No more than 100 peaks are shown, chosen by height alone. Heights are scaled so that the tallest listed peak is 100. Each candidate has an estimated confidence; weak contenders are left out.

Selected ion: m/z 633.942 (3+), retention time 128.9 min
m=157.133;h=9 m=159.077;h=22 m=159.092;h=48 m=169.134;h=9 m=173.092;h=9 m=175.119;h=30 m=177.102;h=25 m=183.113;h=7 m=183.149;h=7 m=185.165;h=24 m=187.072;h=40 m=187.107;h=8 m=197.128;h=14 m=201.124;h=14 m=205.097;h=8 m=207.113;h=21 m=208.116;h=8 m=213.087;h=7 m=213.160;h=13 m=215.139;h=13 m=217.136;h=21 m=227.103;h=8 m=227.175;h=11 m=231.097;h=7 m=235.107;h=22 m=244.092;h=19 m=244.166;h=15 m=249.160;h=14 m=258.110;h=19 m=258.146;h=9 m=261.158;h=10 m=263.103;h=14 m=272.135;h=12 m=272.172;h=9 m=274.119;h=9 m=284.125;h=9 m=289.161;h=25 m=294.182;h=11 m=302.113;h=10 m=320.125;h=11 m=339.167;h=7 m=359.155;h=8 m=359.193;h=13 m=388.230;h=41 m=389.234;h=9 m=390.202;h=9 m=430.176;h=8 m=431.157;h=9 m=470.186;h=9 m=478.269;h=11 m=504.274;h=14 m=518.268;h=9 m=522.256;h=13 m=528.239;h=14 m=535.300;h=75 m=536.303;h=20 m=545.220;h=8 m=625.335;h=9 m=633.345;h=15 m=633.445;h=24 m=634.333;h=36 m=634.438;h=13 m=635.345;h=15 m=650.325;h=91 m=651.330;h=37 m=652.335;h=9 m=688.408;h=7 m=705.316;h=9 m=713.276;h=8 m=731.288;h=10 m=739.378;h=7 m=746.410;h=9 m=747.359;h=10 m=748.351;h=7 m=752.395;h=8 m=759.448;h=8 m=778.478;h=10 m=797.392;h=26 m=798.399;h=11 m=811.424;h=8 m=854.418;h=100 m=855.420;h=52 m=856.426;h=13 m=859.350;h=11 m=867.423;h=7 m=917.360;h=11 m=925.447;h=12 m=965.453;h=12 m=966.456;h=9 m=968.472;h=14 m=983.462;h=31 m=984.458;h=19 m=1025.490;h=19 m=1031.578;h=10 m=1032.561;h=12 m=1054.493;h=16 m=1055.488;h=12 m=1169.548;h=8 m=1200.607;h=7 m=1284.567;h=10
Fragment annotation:
mz,ion
175.119,y1 +R
289.161,y2 +N
388.230,y3 +V
535.300,y4 +F
650.325,y5 +D
797.392,y6 +F
854.418,y7 +G
983.462,y8 +E
1169.548,y9 +W
1284.567,y10 +D
187.072,b2 +GE
258.110,b3 +A
359.155,b4 +T
731.288,b7 +EQD
917.360,b8 +W
272.135,y2-NH3
518.268,y4-NH3
390.202,y6-H2O(2+)
965.453,y8-H2O
470.186,b5-H2O
713.276,b7-H2O
159.077,a2
173.092,int. AT
177.102,int. GF-CO
205.097,int. GF
213.087,int. TE-H2O
231.097,int. TE
235.107,int. FD-CO
244.092,int. QD
263.103,int. FD
274.119,int. DW-CO
302.113,int. DW
320.125,int. GFD
430.176,int. QDW
431.157,int. DWE
159.092,imm(W)
389.234,y3 isotope
536.303,y4 isotope
651.330,y5 isotope
652.335,y5 2nd isotope
798.399,y6 isotope
855.420,y7 isotope
856.426,y7 2nd isotope
966.456,y8-H2O isotope
984.458,y8 isotope
Interpretation: GEATEQDWEGFDFVNR - confident
Modifications: none
Chemical formula: C83H114N22O30
Monoisotopic mass: 1898.8071 Da
Intensity explained: 60%
Bond coverage: 13 of 15
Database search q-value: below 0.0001
Source protein: NADH-quinone oxidoreductase subunit F (nuoF, O66841)
Location: 370-385
Precursor neutral mass: 1898.804 Da
Looks chimeric with: LYGAGQDLLTDTFSGNVK/3 at m/z 633.65, with b7 705.316, y7 752.395, y8 867.423, y9 968.472

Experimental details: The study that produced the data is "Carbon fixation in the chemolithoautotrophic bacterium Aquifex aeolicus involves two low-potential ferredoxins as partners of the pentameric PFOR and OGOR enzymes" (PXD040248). Biological source: Aquifex aeolicus. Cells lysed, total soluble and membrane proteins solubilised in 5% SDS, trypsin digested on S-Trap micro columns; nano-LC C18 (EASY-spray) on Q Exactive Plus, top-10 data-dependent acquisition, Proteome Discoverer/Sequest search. The peptides come from proteins digested with trypsin. Fragmentation technique: HCD.